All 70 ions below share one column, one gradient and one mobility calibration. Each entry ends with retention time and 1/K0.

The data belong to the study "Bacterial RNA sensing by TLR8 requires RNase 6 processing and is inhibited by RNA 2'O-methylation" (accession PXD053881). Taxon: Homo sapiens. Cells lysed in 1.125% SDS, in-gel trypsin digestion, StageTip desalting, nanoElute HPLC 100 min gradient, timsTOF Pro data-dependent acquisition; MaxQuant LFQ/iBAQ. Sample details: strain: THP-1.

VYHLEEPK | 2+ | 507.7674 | 15.0 min | 0.902
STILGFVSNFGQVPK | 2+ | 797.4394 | 84.8 min | 1.069
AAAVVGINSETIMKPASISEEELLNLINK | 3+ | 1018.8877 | 89.2 min | 1.053
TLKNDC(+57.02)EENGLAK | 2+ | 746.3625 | 8.6 min | 1.015
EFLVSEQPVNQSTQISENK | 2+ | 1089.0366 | 53.6 min | 1.204
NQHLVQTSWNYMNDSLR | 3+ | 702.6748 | 60.9 min | 0.892
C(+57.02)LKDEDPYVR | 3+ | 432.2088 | 16.9 min | 0.793
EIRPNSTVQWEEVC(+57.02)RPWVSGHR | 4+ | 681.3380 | 54.9 min | 0.904
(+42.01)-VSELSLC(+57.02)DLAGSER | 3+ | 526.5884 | 46.5 min | 0.828
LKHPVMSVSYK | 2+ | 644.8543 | 17.1 min | 0.933
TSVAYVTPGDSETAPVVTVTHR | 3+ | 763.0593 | 50.9 min | 0.979
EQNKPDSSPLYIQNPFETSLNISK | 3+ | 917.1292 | 78.4 min | 0.979
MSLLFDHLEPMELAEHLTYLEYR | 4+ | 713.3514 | 90.7 min | 0.961
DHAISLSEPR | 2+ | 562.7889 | 20.9 min | 0.865
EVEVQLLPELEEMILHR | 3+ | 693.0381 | 92.3 min | 0.938
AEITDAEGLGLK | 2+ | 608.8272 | 47.6 min | 0.913
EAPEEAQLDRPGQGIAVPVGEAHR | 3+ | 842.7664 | 45.8 min | 0.991
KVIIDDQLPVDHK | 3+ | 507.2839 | 32.4 min | 0.810
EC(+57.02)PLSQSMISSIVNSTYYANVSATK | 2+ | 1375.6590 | 87.2 min | 1.368
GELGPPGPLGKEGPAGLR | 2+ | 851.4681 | 65.7 min | 1.145
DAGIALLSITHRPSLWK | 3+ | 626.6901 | 74.7 min | 0.902
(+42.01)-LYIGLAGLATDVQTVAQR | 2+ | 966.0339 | 92.3 min | 1.305
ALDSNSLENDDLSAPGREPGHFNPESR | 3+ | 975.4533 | 48.4 min | 0.994
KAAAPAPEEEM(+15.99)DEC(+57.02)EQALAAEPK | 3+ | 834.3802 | 35.1 min | 0.941
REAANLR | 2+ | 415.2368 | 19.5 min | 0.746
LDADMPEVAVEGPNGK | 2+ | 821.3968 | 54.0 min | 1.019
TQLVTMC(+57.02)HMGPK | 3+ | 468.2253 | 29.6 min | 0.749
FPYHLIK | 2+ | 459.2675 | 36.3 min | 0.831
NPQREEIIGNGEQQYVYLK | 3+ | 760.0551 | 50.8 min | 0.908
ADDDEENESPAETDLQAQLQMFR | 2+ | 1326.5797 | 81.9 min | 1.324
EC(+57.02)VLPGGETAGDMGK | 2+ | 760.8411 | 37.5 min | 1.020
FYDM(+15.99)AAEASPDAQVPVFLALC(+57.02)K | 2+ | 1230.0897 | 85.1 min | 1.274
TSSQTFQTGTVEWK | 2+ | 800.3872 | 44.9 min | 1.016
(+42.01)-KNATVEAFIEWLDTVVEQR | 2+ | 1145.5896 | 73.3 min | 1.265
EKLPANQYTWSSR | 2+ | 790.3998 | 31.1 min | 1.015
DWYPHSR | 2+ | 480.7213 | 17.9 min | 0.818
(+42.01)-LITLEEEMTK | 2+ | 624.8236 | 73.5 min | 0.918
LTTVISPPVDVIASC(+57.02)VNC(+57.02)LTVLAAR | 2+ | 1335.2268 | 94.2 min | 1.394
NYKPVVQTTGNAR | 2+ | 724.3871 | 10.3 min | 0.992
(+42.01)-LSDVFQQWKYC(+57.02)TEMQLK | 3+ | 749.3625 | 58.5 min | 0.978
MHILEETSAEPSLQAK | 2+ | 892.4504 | 44.0 min | 1.114
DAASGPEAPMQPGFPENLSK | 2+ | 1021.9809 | 64.4 min | 1.168
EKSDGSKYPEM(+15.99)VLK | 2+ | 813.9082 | 41.5 min | 1.046
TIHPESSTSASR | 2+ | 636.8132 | 6.2 min | 0.916
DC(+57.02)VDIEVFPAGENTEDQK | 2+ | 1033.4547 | 64.9 min | 1.159
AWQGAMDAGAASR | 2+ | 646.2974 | 26.8 min | 0.931
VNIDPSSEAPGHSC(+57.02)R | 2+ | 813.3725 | 19.6 min | 1.027
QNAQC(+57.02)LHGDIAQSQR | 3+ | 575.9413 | 11.3 min | 0.824
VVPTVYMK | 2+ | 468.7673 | 32.4 min | 0.822
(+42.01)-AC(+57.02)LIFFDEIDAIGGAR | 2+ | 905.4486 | 94.0 min | 1.107
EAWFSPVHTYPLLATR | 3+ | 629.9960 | 76.4 min | 0.875
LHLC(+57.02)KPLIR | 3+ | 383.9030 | 22.5 min | 0.759
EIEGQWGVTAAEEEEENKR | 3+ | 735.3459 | 45.3 min | 0.979
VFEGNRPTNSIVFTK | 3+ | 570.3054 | 40.3 min | 0.807
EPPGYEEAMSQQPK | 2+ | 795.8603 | 31.9 min | 1.038
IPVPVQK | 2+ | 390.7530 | 19.4 min | 0.738
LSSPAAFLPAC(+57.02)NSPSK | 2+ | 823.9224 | 59.2 min | 1.037
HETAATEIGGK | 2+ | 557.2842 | 6.8 min | 0.884
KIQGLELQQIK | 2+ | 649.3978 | 38.6 min | 0.960
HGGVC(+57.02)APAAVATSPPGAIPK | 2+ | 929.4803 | 39.1 min | 1.136
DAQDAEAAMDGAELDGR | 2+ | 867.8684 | 45.9 min | 1.056
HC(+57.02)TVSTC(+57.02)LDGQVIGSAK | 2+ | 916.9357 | 34.6 min | 1.110
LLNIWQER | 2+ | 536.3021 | 59.9 min | 0.883
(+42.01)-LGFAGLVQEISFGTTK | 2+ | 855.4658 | 94.2 min | 1.130
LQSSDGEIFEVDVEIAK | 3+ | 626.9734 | 66.9 min | 0.885
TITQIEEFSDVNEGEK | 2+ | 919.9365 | 57.8 min | 1.082
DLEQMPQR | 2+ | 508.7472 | 21.1 min | 0.844
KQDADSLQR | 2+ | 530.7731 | 2.8 min | 0.854
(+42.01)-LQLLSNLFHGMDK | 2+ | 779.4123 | 90.4 min | 1.100
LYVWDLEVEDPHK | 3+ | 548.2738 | 70.3 min | 0.834